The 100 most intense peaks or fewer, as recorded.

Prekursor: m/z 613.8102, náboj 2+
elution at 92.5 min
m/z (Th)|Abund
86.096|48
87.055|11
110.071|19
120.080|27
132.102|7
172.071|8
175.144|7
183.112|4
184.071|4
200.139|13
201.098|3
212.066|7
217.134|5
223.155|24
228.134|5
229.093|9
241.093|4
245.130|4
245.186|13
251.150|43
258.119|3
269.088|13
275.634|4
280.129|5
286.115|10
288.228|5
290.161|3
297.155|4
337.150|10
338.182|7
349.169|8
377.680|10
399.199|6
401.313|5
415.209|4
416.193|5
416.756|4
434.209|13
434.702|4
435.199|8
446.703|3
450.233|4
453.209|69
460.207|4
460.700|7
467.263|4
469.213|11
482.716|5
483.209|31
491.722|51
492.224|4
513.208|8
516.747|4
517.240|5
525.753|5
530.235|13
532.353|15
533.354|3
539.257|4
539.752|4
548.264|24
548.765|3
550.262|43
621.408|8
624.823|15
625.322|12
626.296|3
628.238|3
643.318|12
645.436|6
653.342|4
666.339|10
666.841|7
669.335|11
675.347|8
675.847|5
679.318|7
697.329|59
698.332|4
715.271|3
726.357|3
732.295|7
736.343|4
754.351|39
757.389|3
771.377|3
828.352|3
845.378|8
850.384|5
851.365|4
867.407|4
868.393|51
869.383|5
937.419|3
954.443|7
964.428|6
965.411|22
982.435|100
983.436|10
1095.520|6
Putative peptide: HLSDPFGNNLL - 99%
Mods: none
Calculated mass: 1225.6091 Da
Error: -2.7 ppm
Share of listed intensity explained: 76%
Backbone bonds with an ion: 9 of 10
Observed mass: 1225.606 Da
Order not fixed by the main ion series: H1-L2
Fragment matches:
- y1, 132.102
- y2, 245.186
- b2, 251.150
- b3, 338.182
- b4, 453.209
- b5, 550.262
- b5²⁺, 275.634
- b6, 697.329
- b6²⁺, 349.169
- b7, 754.351
- b7²⁺, 377.680
- b8, 868.393
- b8²⁺, 434.702
- b9, 982.435
- b9²⁺, 491.722
- b10, 1095.520
- b10²⁺, 548.264
- y7-NH3, 757.389
- b4-H2O, 435.199
- b6-H2O, 679.318
- b7-H2O, 736.343
- b8-H2O, 850.384
- b8-NH3, 851.365
- b9-H2O, 964.428
- b9-NH3, 965.411
- b9-H2O²⁺, 482.716
- b9-NH3²⁺, 483.209
- b10-H2O²⁺, 539.257
- b10-NH3²⁺, 539.752
- a2, 223.155
- a6, 669.335
- a7, 726.357
- a9, 954.443
- int GN, 172.071
- int NL-CO, 200.139
- int NN-CO, 201.098
- int PF-CO, 217.134
- int NL, 228.134
- int NN, 229.093
- int PF, 245.130
- int GNN, 286.115
- int GNNL, 399.199
- int PFGN, 416.193
- int PFGNN, 530.235
- int PFGNNL, 643.318
- imm. L/I, 86.096
- imm. N, 87.055
- imm. H, 110.071
- imm. F, 120.080
- b9²⁺ 13C, 492.224
- b10²⁺ 13C, 548.765
- b6 13C, 698.332
- b9 13C, 983.436

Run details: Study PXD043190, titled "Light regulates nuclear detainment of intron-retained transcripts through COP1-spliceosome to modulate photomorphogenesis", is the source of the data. The sample originates from Arabidopsis thaliana. Recorded for this sample: genotype: DCS2 overexpression (YFP tag); treatment: immunoprecipitation bait DCS2 (YFP tag). Proteins were cut into peptides with trypsin. The measurements used Orbitrap Fusion as the mass spectrometer and HCD for fragmentation.